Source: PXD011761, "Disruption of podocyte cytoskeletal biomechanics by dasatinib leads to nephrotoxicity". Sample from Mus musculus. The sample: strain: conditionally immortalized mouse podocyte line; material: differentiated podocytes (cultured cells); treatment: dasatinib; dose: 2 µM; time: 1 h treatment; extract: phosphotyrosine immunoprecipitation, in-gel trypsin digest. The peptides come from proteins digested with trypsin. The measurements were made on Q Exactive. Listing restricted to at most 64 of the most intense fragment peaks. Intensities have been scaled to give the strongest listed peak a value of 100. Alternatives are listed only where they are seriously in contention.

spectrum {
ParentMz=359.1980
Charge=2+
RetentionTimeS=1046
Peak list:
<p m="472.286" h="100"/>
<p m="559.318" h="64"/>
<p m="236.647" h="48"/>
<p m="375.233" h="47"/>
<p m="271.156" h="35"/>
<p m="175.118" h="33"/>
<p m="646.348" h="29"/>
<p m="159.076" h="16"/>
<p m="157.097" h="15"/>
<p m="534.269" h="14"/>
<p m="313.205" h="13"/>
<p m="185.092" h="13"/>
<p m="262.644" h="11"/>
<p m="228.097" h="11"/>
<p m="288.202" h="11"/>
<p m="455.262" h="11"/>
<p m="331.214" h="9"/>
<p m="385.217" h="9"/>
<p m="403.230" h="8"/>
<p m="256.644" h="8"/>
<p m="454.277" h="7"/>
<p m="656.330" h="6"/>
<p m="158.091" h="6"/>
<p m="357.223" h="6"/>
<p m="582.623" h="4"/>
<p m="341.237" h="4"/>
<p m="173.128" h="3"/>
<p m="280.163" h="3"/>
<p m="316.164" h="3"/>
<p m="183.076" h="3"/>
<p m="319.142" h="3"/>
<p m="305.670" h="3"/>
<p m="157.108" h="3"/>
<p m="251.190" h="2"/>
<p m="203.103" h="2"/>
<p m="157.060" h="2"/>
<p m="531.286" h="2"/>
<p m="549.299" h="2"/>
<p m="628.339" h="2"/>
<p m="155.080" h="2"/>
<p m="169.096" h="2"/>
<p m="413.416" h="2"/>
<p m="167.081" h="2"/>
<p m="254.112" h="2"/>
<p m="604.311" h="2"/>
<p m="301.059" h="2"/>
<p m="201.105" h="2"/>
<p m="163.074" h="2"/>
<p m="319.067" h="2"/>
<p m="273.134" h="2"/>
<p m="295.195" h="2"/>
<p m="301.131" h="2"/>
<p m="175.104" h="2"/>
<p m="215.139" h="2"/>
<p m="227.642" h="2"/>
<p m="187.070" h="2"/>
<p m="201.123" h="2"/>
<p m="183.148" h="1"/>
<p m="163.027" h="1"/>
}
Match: ASSPSLR
Confidence: 0.99
Mods: none; Chemical formula: C29H52N10O11; Monoisotopic mass: 716.3817 Da; Precursor error: -0.4 ppm; Intensity explained: 77%; Cleavages seen: 6 of 6; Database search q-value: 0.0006; From protein: LIM domain and actin-binding protein 1 (Lima1, Q9ERG0); Residues: 605-611; Protein's organism: Mus musculus; Neutral mass: 716.381 Da; Residues the ladder does not order: none
What each peak is:
157.097  internal-SP-CO
157.108  y1-H2O
158.091  y1-NH3
159.076  b2
167.081  internal-SP-H2O
173.128  internal-SL-CO
175.118  y1
185.092  internal-SP
201.123  internal-SL
227.642  y4-H2O^2+
228.097  b3-H2O
236.647  y4^2+
271.156  y5-H2O^2+
280.163  y5^2+
288.202  y2
357.223  y3-H2O
375.233  y3
454.277  y4-H2O
455.262  y4-NH3
472.286  y4
559.318  y5
628.339  y6-H2O
646.348  y6